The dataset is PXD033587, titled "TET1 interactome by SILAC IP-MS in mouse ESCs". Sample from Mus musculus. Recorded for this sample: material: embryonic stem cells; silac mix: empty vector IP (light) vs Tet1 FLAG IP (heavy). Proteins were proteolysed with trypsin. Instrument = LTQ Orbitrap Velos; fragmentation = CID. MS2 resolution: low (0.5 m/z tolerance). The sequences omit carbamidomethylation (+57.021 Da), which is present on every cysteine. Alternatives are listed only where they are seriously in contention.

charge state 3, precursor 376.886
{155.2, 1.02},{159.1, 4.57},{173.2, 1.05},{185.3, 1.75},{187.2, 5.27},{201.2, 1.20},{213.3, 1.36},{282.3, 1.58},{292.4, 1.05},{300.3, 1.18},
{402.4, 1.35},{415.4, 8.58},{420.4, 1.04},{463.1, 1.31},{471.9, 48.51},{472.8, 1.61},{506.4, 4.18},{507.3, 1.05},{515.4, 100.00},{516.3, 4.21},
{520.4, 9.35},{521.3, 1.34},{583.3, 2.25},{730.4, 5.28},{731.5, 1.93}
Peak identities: [(583.3, "y4"), (730.4, "y5 +F"), (415.4, "y6++ +V"), (471.9, "y7++ +L"), (515.4, "y8++ +S"), (187.2, "b2 +VS"), (506.4, "y8-H2O++"), (159.1, "a2"), (731.5, "y5 isotope")]
Rank 1: VSLVFYQHK[Label:13C(6)15N(2)]
Chance of being right: 99%
Modifications: a heavy SILAC label on K9 | Monoisotopic mass: 1127.6219 Da | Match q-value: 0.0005 | Protein match: Methylcytosine dioxygenase TET1 (Tet1, Q3URK3) | Residues: 1955-1963 | Measured neutral mass: 1127.636 Da | Stretches of unproven order: Y6-K9